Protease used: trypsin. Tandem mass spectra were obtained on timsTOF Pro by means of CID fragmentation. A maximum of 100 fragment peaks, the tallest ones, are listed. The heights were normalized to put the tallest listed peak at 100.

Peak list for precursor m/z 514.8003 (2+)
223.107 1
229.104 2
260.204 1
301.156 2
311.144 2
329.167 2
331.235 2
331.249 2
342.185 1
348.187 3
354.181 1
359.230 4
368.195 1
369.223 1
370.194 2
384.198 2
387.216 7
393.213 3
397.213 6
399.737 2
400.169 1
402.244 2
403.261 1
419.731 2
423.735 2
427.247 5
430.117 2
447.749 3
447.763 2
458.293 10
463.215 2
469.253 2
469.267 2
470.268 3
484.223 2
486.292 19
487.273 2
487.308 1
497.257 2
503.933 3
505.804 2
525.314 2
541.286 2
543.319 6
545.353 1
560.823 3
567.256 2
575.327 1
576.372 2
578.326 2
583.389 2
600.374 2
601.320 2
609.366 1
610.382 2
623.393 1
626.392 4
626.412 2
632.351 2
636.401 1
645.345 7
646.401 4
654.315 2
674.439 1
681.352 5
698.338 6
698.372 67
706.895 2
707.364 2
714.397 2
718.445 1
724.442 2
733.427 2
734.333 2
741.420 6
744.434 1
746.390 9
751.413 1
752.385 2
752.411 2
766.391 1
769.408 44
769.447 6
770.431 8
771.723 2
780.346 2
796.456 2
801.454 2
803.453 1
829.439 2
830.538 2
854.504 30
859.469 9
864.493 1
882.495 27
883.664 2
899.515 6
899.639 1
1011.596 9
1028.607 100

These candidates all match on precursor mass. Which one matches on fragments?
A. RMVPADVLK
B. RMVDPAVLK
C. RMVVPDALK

C fits best. Matched fragment ions of the b and y series: 3 for A, 3 for B and 7 for C.

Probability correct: 95%
Interpreted peaks: 260.204: y2 | 331.235: y3 | 359.230: a3 | 370.194: b3-NH3 | 387.216: b3 | 397.213: internal-PDAL | 458.293: a4 | 469.267: b4-NH3 | 486.292: b4 | 505.804: p-H2O^2+ | 525.314: y5-H2O | 543.319: y5 | 681.352: b6-NH3 | 698.372: b6 | 752.385: b7-NH3 | 769.408: b7 | 854.504: a8 | 864.493: b8-H2O | 882.495: b8 | 1028.607: p